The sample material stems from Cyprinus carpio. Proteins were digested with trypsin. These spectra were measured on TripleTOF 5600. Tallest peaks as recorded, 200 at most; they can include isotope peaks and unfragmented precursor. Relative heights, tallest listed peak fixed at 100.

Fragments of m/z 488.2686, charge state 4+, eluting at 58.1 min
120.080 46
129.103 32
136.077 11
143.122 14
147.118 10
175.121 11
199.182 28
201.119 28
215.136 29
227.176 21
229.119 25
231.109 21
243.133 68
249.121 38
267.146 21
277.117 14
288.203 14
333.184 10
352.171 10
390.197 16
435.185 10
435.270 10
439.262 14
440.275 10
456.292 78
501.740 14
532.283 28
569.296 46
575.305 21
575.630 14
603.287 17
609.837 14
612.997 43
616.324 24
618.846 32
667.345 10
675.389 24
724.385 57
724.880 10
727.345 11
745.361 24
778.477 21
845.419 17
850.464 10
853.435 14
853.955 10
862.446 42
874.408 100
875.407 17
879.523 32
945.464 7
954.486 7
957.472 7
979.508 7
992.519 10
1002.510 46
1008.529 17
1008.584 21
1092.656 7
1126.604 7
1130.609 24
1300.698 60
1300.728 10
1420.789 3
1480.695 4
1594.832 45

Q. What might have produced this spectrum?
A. ILEFFGLKKEEC[Carbamidomethyl]PAIR
Confidence: confident, 99%

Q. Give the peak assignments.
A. y7 874.408, y4 456.292, int(LE) 243.133, y11 1300.698, y12++ 724.385, y8 1002.510, immonium F 120.080, y13 1594.832, y15+++ 612.997, y14++ 862.446, int(EF-CO) 249.121, a2 199.182, y13+++ 532.283, y6 745.361, y9 1130.609, y5 616.324, y14+++ 575.305, b2 227.176, y7 isotope 875.407, int(EF) 277.117, y2 288.203, y4-NH3 439.262, y14-H2O++ 853.435, y1 175.121, y6-H2O 727.345, y12++ isotope 724.880

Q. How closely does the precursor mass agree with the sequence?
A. Theoretical m/z = 488.2684, thus error = +0.4 ppm.

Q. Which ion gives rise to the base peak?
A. m/z 874.408 corresponds to y7, i.e. the last 7 residues (EECPAIR), charge 1+.

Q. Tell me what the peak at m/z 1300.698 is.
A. The peak at m/z 1300.698 comes from y11, that is, the last 11 residues (GLKKEECPAIR), charge 1+.